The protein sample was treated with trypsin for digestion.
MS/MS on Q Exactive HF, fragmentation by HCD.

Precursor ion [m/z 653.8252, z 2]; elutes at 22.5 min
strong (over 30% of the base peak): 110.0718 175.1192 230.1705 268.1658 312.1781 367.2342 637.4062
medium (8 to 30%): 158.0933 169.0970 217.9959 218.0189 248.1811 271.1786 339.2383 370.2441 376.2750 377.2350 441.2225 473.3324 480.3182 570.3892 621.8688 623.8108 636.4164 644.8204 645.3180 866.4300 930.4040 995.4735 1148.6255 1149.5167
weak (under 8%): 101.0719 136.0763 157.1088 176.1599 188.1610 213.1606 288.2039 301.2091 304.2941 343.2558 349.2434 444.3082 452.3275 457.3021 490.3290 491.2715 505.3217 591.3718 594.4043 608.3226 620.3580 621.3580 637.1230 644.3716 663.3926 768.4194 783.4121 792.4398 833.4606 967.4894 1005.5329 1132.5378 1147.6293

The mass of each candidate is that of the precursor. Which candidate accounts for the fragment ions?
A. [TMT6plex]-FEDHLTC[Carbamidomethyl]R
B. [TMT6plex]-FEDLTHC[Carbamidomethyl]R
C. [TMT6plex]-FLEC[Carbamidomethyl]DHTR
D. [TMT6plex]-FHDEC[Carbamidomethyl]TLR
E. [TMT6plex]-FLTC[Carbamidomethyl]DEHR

Answer: E, [TMT6plex]-FLTC[Carbamidomethyl]DEHR.

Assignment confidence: confident, 99%
Fragment ions:
175.12	y(1)
312.18	y(2)
441.22	y(3)
930.40	y(7)
377.24	b(1)
490.33	b(2)
591.37	b(3)
866.43	b(5)
995.47	b(6)
1132.54	b(7)
157.11	y(1)-H2O
158.09	y(1)-NH3
349.24	a(1)
644.82	p-H2O++
645.32	p-NH3++
110.07	Imm-H
230.17	tag ion